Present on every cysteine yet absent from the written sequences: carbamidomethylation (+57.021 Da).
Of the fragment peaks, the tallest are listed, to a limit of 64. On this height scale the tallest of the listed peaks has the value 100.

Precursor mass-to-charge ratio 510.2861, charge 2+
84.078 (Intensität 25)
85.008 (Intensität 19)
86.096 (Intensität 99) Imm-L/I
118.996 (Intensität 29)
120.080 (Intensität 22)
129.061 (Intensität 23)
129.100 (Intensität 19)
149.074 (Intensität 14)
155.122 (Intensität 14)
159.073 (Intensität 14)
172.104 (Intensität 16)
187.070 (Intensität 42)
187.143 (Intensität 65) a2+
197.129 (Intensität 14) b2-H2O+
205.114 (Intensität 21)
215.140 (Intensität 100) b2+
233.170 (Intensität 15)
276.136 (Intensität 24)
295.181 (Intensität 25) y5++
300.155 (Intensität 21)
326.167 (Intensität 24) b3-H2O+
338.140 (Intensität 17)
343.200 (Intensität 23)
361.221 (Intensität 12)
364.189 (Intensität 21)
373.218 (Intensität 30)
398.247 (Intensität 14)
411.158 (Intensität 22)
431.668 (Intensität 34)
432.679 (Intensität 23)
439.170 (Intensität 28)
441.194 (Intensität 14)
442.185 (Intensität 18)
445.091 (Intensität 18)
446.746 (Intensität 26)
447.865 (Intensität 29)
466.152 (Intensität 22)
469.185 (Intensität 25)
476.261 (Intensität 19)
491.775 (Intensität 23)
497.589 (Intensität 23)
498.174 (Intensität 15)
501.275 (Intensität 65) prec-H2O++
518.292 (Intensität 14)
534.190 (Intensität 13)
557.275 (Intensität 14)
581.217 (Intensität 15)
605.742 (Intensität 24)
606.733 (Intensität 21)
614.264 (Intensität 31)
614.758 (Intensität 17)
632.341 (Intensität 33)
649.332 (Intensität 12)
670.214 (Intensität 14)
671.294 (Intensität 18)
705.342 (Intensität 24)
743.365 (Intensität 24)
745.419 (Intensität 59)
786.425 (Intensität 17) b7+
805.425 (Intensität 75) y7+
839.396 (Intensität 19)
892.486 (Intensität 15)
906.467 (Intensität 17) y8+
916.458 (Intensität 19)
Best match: LTESLLESK 90%
Formula: C44H78N10O17; Share of listed intensity explained: 30%; Source protein: Microtubule-associated protein 70-2 (L484_005541, W9QPZ4); Position in protein: 119-127

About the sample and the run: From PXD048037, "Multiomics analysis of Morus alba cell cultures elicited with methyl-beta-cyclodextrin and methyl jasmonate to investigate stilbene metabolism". Sample from Morus alba. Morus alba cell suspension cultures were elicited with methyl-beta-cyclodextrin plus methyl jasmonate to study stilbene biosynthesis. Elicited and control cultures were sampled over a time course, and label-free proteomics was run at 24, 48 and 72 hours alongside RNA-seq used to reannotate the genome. Recorded for this sample: material: suspension culture cells; extract: total protein, phenol extraction, tryptic digest; treatment: control (unelicited); time: 72 h. For digestion, trypsin was used. Tandem mass spectra were obtained on 6550 iFunnel Q-TOF LC/MS by means of CID fragmentation.